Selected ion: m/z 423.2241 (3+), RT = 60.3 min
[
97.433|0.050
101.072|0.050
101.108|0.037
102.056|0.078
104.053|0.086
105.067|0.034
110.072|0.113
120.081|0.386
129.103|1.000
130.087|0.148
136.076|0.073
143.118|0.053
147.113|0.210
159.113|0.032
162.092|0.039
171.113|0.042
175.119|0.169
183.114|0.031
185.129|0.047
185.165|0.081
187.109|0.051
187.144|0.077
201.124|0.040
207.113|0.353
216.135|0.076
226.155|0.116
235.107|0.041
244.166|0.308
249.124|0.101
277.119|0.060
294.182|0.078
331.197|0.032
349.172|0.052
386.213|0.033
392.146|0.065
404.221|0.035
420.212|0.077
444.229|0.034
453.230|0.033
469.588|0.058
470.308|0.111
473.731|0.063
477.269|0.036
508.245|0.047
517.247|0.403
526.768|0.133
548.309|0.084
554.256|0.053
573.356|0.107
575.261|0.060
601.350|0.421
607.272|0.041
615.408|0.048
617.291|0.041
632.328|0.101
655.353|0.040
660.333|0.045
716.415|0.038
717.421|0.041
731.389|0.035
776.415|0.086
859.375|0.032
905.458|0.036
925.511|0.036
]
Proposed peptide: SKFEDLAKSDK
ID confidence: 99%
Alternatives: none in contention
Chemical formula: C55H90N14O20 | Error: +3.9 ppm | Bonds covered: 8 of 10 | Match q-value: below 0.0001 | Observed mass: 1266.650 Da | Order not shown by the fragments: S1-K2, S9-D10
Assigned peaks:
m/z 101.11: imm. K
m/z 102.06: imm. E
m/z 120.08: imm. F
m/z 129.10: y1-18
m/z 130.09: y1-17
m/z 147.11: y1
m/z 216.14: b2
m/z 331.20: y6^2
m/z 349.17: y3
m/z 392.15: int(FED)
m/z 444.23: y8-18^2
m/z 453.23: y8^2
m/z 477.27: y4
m/z 526.77: y9^2
m/z 548.31: y5
m/z 607.27: b5
m/z 776.42: y7
m/z 905.46: y8

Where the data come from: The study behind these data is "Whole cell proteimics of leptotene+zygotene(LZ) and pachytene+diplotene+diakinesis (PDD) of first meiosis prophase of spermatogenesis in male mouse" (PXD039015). The sample material stems from Mus musculus. Protein digestion was performed with trypsin. Fragmentation was carried out by HCD, with Q Exactive Plus as the instrument.